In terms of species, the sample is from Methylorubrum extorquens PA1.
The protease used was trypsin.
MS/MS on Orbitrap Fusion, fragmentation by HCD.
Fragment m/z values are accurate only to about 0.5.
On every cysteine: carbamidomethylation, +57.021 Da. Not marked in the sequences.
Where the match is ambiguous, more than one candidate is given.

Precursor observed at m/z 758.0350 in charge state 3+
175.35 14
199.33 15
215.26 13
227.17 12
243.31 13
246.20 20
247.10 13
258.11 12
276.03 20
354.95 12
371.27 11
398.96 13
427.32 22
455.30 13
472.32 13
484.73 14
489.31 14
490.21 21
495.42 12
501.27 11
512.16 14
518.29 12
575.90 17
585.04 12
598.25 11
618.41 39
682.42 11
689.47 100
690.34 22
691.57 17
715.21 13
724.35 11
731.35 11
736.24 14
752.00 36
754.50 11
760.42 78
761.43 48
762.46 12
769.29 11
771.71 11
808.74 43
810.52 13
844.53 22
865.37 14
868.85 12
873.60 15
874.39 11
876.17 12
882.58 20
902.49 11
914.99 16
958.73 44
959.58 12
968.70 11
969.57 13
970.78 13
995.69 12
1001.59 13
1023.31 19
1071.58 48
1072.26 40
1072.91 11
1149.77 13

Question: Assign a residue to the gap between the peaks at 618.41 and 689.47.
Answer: The residue matching the gap of 71.06 is alanine (A), residue mass 71.04.

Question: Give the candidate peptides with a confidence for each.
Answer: IGQNVQEIIECDLAAENEAR
Probability: 0.99
Other possibilities: none found

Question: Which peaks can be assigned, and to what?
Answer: y1 = 175.35, y2 = 246.20, y4 = 489.31, y5 = 618.41, y6 = 689.47, y7 = 760.42, y8 = 873.60, b8 = 882.58, b9 = 995.69, y4-NH3 = 472.32, y6 iso1 = 690.34, y7 iso1 = 761.43

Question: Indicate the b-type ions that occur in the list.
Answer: b8 and b9.

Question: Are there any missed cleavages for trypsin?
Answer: None were missed.